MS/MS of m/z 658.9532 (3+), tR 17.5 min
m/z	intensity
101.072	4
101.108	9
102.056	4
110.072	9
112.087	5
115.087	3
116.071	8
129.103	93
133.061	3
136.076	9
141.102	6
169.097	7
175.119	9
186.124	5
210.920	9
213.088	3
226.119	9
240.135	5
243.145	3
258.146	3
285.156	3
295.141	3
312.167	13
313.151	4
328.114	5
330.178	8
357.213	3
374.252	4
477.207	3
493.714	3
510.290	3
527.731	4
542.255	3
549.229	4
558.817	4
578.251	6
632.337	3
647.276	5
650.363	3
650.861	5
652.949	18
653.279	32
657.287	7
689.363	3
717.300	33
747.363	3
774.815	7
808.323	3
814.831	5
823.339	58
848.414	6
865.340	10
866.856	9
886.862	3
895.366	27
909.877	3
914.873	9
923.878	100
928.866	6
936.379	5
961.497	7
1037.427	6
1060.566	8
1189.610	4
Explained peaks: 175.119 -> y1 +R; 477.207 -> y8^2+; 527.731 -> y9^2+ +T; 578.251 -> y10^2+ +T; 717.300 -> y12^2+ +DY; 774.815 -> y13^2+ +D; 823.339 -> y14^2+ +P; 866.856 -> y15^2+ +S; 895.366 -> y16^2+ +G; 923.878 -> y17^2+ +G; 186.124 -> b2 +KG; 243.145 -> b3 +G; 330.178 -> b4 +S; 542.255 -> b6 +PD; 657.287 -> b7 +D; 808.323 -> y6-NH3; 865.340 -> y7-NH3; 936.379 -> y8-NH3; 1037.427 -> y9-NH3; 814.831 -> y14-NH3^2+; 914.873 -> y17-H2O^2+; 169.097 -> b2-NH3; 226.119 -> b3-NH3; 312.167 -> b4-H2O; 313.151 -> b4-NH3; 101.108 -> a1; 652.949 -> p-H2O^3+; 653.279 -> p-NH3^3+; 213.088 -> int PD; 328.114 -> int PDD; 112.087 -> immonium R-NH3; 136.076 -> immonium Y
Likeliest peptide: KGGSPDDYTTAGSC(+57.02)SRC(+57.02)R
Posterior probability: 0.99
Mass error: +2.9 ppm; Observed mass: 1973.838 Da; Cleavage: one end was not made by the enzyme

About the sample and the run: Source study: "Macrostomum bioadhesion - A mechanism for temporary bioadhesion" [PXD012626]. Sample from Macrostomum lignano. Recorded for this sample: strain: DV1; material: tail tissue; extract: deglycosylated. Proteins were subjected to digestion with Lys-N. Spectra were recorded on Q Exactive using HCD fragmentation.